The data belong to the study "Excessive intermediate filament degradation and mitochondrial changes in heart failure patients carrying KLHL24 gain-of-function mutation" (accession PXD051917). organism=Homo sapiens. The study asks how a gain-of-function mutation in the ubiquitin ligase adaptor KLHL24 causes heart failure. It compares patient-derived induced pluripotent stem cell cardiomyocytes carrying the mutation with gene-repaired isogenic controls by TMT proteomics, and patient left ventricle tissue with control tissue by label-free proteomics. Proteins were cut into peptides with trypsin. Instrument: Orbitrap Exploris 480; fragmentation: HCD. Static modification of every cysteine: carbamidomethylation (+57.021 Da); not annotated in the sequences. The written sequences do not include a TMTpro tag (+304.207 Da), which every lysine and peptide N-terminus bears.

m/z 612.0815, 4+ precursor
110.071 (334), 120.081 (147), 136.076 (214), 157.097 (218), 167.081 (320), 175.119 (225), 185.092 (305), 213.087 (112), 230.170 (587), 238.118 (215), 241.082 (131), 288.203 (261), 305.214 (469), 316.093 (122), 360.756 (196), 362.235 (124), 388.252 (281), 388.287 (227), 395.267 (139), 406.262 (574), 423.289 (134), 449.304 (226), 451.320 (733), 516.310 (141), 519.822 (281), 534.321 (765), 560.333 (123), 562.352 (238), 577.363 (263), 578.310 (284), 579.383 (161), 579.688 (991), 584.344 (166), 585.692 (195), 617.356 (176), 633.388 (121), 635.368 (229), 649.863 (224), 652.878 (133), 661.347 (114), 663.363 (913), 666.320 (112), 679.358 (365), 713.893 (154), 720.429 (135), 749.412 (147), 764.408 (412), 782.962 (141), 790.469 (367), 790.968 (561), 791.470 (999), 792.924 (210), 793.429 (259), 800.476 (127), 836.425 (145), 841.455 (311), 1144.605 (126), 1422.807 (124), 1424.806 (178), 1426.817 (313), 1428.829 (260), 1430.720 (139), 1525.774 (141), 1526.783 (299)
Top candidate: TQETPSAQMEGFLNRK
Chance of being right: 99%
Not ruled out: none found
Modified residues: only the fixed ones; Formula: C93[13C]14H175N25[15N]4O33S; Monoisotopic mass: 2444.2979 Da; Precursor mass error: -0.4 ppm; Backbone bonds with an ion: 11 of 15; Taxon: Homo sapiens; Neutral mass: 2444.297 Da; Residues whose order the peaks leave open: G11-R15
Fragment assignments:
110.071 334 unknown
120.081 147 imm(F)
136.076 214 unknown
157.097 218 unknown
167.081 320 unknown
175.119 225 unknown
185.092 305 unknown
213.087 112 unknown
230.170 587 unknown
238.118 215 unknown
241.082 131 unknown
288.203 261 unknown
305.214 469 tag ion
316.093 122 unknown
360.756 196 unknown
362.235 124 unknown
388.252 281 unknown
388.287 227 unknown
395.267 139 unknown
406.262 574 b1+
423.289 134 unknown
449.304 226 unknown
451.320 733 y1+
516.310 141 b2-H2O+
519.822 281 y6++
534.321 765 b2+
560.333 123 unknown
562.352 238 unknown
577.363 263 unknown
578.310 284 unknown
579.383 161 unknown
579.688 991 unknown
584.344 166 y7++
585.692 195 unknown
617.356 176 unknown
633.388 121 unknown
635.368 229 a3+
649.863 224 y8++
652.878 133 unknown
661.347 114 unknown
663.363 913 b3+
666.320 112 unknown
679.358 365 unknown
713.893 154 y9++
720.429 135 unknown
749.412 147 y10++
764.408 412 b4+
782.962 141 unknown
790.469 367 unknown
790.968 561 unknown
791.470 999 unknown
792.924 210 y11++
793.429 259 y11++ 13C
800.476 127 unknown
836.425 145 unknown
841.455 311 y12++
1144.605 126 unknown
1422.807 124 unknown
1424.806 178 unknown
1426.817 313 unknown
1428.829 260 unknown
1430.720 139 unknown
1525.774 141 unknown
1526.783 299 unknown